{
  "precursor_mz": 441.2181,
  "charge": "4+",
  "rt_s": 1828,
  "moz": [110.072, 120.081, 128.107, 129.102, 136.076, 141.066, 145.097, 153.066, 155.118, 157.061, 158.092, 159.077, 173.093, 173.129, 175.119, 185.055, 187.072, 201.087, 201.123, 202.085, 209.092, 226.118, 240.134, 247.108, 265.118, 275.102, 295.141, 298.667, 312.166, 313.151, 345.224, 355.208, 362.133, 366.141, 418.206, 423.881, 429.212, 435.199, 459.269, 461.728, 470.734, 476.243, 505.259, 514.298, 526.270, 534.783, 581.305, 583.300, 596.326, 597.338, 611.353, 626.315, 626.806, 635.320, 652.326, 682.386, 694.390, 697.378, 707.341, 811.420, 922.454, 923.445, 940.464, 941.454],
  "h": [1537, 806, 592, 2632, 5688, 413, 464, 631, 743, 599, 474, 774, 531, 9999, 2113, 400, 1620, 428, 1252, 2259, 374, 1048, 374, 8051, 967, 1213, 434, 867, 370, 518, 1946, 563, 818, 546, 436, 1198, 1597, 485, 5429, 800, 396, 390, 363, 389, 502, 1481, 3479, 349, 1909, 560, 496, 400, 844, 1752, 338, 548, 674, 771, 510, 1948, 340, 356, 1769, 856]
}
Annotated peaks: 175.119 is y1; 345.224 is y3; 459.269 is y4; 596.326 is y5; 298.667 is y5++; 697.378 is y6; 811.420 is y7; 940.464 is y8; 470.734 is y8++; 534.783 is y9++; 635.320 is y11++; 423.881 is y11+++; 435.199 is b11+++; 158.092 is y1-NH3; 922.454 is y8-H2O; 923.445 is y8-NH3; 461.728 is y8-H2O++; 526.270 is y9-NH3++; 626.315 is y11-H2O++; 626.806 is y11-NH3++; 275.102 is b2-H2O; 362.133 is b3-H2O; 265.118 is a2; 173.129 is int(SI-CO); 201.123 is int(SI); 110.072 is imm(H); 136.076 is imm(Y)
Peptide: EYSISNKENTHNGLR - 99%
Backbone bonds with an ion: 9 of 14
Protein match: Matrix extracellular phosphoglycoprotein (MEPE, Q9NQ76)
Stretches of unproven order: E1-I4, S5-N6, G13-L14

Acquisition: Species sampled: Homo sapiens. Cleaved with trypsin. Fragmentation used: HCD.